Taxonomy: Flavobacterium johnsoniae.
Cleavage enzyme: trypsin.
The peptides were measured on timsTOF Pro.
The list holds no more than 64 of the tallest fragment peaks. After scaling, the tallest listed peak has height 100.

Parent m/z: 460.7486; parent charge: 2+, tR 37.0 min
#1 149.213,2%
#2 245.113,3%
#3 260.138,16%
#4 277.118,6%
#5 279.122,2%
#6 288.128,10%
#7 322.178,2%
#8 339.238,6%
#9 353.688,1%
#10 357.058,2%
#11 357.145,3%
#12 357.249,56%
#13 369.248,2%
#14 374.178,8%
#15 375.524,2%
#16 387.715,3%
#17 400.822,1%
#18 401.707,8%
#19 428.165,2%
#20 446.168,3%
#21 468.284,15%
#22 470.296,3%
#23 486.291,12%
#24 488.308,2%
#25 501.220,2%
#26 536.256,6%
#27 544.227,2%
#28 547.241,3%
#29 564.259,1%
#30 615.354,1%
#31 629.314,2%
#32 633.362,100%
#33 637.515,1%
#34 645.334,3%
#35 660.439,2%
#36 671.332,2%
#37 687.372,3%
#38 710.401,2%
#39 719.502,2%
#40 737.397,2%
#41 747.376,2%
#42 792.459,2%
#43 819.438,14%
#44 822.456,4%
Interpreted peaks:
260.138	a2
277.118	internal-FE
339.238	y3-18
357.249	y3
401.707	y6-17(2+)
468.284	y4-18
486.291	y4
615.354	y5-18
633.362	y5
819.438	y6
Peptide call: TWFEPIK - 0.99
Molecular formula: C46H65N9O11
Precursor mass error: +2.5 ppm
Bonds covered: 4 of 6
Precursor neutral mass: 919.483 Da
Residues whose order the peaks leave open: P5-K7